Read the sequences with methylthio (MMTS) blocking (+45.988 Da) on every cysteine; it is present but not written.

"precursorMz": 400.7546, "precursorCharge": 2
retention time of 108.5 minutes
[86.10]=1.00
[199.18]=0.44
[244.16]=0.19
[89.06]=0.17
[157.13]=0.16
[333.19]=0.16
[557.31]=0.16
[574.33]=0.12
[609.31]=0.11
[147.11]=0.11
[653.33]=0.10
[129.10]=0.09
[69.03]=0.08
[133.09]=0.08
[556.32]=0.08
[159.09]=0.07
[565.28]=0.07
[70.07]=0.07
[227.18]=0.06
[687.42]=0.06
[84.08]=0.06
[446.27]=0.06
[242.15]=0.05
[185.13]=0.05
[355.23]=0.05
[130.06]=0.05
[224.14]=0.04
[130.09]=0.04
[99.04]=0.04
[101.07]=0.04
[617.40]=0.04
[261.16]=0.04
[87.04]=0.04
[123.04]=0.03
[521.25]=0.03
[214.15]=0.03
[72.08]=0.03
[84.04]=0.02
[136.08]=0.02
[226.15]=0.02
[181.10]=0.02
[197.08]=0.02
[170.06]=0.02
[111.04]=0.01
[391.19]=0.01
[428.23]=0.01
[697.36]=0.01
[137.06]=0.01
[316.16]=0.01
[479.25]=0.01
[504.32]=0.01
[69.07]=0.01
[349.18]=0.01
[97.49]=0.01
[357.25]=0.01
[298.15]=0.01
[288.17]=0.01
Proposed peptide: ILQIGTR (0.90)
Modifications: none
Chemical formula: C35H65N11O10
Theoretical neutral mass: 799.4916 Da
Intensity explained: 53%
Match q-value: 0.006
Protein: SWR1-complex protein 3 (SWC3, P31376)
Residues whose order the peaks leave open: G5-R7
Explained peaks:
[86.10]=1.00 (L/I immonium)
[199.18]=0.44 (a2)
[244.16]=0.19 (?)
[89.06]=0.17 (?)
[157.13]=0.16 (?)
[333.19]=0.16 (y3)
[557.31]=0.16 (y5-NH3)
[574.33]=0.12 (y5)
[609.31]=0.11 (?)
[147.11]=0.11 (?)
[653.33]=0.10 (?)
[129.10]=0.09 (?)
[69.03]=0.08 (?)
[133.09]=0.08 (?)
[556.32]=0.08 (y5-H2O)
[159.09]=0.07 (?)
[565.28]=0.07 (?)
[70.07]=0.07 (?)
[227.18]=0.06 (b2)
[687.42]=0.06 (y6)
[84.08]=0.06 (?)
[446.27]=0.06 (y4)
[242.15]=0.05 (int(LQ))
[185.13]=0.05 (?)
[355.23]=0.05 (b3)
[130.06]=0.05 (?)
[224.14]=0.04 (?)
[130.09]=0.04 (?)
[99.04]=0.04 (?)
[101.07]=0.04 (Q immonium)
[617.40]=0.04 (?)
[261.16]=0.04 (?)
[87.04]=0.04 (?)
[123.04]=0.03 (?)
[521.25]=0.03 (?)
[214.15]=0.03 (int(LQ-CO))
[72.08]=0.03 (?)
[84.04]=0.02 (Q-NH3 immonium)
[136.08]=0.02 (?)
[226.15]=0.02 (?)
[181.10]=0.02 (?)
[197.08]=0.02 (?)
[170.06]=0.02 (?)
[111.04]=0.01 (?)
[391.19]=0.01 (?)
[428.23]=0.01 (?)
[697.36]=0.01 (?)
[137.06]=0.01 (?)
[316.16]=0.01 (y3-NH3)
[479.25]=0.01 (?)
[504.32]=0.01 (?)
[69.07]=0.01 (?)
[349.18]=0.01 (?)
[97.49]=0.01 (?)
[357.25]=0.01 (?)
[298.15]=0.01 (?)
[288.17]=0.01 (?)

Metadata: Species sampled: Saccharomyces cerevisiae. Protease: trypsin. MS/MS acquired on Q Exactive.